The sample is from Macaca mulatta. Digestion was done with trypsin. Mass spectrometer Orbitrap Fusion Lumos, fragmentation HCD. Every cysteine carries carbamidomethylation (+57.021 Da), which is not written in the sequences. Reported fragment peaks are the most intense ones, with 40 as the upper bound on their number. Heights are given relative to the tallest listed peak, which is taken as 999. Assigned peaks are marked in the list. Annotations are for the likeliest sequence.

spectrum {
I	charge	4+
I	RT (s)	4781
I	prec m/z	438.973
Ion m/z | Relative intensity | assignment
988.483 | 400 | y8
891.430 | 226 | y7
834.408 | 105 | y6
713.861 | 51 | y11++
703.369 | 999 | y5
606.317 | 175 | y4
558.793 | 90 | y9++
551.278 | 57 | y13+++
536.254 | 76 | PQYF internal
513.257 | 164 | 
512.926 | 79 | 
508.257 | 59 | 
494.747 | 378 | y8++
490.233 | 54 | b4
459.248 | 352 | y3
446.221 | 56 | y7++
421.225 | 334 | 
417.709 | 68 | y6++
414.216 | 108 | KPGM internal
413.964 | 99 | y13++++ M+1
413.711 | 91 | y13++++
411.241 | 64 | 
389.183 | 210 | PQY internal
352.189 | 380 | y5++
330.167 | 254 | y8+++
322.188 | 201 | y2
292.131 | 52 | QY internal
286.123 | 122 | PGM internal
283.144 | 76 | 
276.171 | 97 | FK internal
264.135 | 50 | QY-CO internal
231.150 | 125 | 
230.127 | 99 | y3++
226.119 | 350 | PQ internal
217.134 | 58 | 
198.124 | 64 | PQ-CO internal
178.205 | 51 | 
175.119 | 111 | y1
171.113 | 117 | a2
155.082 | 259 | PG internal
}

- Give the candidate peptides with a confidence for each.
  TPQYFKPGMPFHFR (prob. 99%)